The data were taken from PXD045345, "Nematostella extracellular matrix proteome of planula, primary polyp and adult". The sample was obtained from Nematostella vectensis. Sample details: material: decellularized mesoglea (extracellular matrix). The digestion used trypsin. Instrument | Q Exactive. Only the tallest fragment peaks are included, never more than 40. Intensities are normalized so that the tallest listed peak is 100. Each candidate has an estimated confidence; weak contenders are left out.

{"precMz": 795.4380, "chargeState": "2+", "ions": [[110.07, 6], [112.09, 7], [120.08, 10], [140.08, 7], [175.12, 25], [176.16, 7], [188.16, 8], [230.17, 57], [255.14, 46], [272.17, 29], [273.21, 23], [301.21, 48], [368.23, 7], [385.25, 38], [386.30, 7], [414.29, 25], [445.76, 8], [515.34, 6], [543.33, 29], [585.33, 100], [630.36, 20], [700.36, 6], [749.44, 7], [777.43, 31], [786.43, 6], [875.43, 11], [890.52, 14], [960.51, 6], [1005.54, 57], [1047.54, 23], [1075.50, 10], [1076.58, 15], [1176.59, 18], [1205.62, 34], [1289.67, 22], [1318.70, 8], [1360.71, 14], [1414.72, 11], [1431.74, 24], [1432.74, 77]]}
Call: (tmt)-ALESFIDAELPR
Match confidence: near certain
Matched intensity: 80%
Cleavages seen: 11 of 11
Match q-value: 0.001
Protein match: Sorting nexin-8 (NEMVEDRAFT_v1g248001, A7SXR2)
Location: 88-99
Organism: Nematostella vectensis
Precursor neutral mass: 1588.861 Da
Order not fixed by the main ion series: none
Explained peaks: 175.12 = y1, 272.17 = y2, 385.25 = y3, 585.33 = y5, 700.36 = y6, 960.51 = y8, 1047.54 = y9, 1176.59 = y10, 1289.67 = y11, 301.21 = b1, 414.29 = b2, 543.33 = b3, 630.36 = b4, 777.43 = b5, 890.52 = b6, 1005.54 = b7, 1076.58 = b8, 1205.62 = b9, 1318.70 = b10, 255.14 = y2-NH3, 368.23 = y3-NH3, 273.21 = a1, 386.30 = a2, 515.34 = a3, 749.44 = a5, 786.43 = prec-H2O²⁺, 112.09 = immonium R-NH3, 120.08 = immonium F, 230.17 = intact tag